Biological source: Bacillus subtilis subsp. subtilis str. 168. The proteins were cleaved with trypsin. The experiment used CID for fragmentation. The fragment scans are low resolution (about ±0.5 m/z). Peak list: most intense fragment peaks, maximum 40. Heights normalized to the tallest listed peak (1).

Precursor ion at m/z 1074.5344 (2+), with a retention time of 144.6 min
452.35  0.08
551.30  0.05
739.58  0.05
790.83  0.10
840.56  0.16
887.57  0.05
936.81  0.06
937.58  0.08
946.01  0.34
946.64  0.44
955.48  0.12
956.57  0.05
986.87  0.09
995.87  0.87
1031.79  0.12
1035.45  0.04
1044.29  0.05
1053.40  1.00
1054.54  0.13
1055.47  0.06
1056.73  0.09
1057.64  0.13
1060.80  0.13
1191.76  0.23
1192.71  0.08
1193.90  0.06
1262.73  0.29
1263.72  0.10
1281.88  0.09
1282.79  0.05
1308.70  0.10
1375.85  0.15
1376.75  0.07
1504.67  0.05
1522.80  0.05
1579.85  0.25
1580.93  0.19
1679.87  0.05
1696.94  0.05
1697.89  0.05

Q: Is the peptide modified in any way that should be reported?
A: Modified: yes (carbamylation on the N-terminus).

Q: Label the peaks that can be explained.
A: y(4) = 452.35, y(7) +ATD = 739.58, y(8) +T = 840.56, y(9) +D = 955.48, y(11) +HV = 1191.76, y(12) +A = 1262.73, y(13) +L = 1375.85, y(14) +F = 1522.80, y(15) +G = 1579.85, y(15)++ = 790.83, y(18)++ +PTI = 946.01, y(19)++ +V = 995.87, b(12) = 1308.70, b(16) = 1696.94, y(19)-H2O++ = 986.87, b(5)-H2O = 551.30, b(16)-NH3 = 1679.87, y(9) M+1 = 956.57, y(11) M+1 = 1192.71, y(12) M+1 = 1263.72, y(13) M+1 = 1376.75, y(15) M+1 = 1580.93, b(16) M+1 = 1697.89

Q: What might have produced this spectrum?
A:
  (+43.01)-DVPTIGFLAHVDTATDFTGK (85%)
  other (15%)

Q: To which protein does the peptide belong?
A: Peptidase T (pepT, P55179), residues 70 to 89.